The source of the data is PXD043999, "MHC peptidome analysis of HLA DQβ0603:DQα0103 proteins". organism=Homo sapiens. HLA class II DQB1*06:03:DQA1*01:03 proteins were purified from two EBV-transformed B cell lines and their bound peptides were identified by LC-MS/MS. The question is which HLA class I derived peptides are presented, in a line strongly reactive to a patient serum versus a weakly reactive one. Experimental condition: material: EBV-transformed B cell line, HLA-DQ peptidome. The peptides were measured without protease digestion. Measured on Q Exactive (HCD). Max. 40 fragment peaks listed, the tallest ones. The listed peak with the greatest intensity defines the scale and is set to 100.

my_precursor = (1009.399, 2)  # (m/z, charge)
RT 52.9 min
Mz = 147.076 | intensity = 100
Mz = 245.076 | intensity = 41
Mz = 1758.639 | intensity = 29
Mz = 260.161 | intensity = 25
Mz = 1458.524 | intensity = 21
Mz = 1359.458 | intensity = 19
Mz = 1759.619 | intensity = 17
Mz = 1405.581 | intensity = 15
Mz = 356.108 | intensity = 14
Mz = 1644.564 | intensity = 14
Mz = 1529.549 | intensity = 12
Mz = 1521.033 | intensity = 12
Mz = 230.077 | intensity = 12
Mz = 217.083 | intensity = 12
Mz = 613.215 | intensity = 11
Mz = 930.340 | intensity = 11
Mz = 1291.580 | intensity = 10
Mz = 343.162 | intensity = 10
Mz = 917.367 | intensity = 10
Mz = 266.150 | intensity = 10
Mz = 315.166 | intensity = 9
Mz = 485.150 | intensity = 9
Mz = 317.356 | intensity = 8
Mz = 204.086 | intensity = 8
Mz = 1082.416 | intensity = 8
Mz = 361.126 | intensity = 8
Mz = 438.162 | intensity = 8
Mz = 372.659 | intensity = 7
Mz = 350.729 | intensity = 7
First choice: (-17.03)-QEDEQDTDYDHVADGGLQ, probability 99%
Modified residues: cyclisation to pyroglutamate on the N-terminus | Chemical formula: C82H116N22O38 | Theoretical neutral mass: 2016.7821 Da | Cleavages seen: 9 of 17 | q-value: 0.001 | Measured neutral mass: 2016.783 Da | Order taken from the database: Q1-D3, D6-H11
Ions assigned:
147.076: y1
217.083: internal DT
230.077: internal DGG
245.076: internal ED
260.161: y2
343.162: internal VADG
356.108: b3
485.150: b4
613.215: b5
1359.458: b11
1405.581: y13
1458.524: b12
1529.549: b13
1644.564: b14
1758.639: b16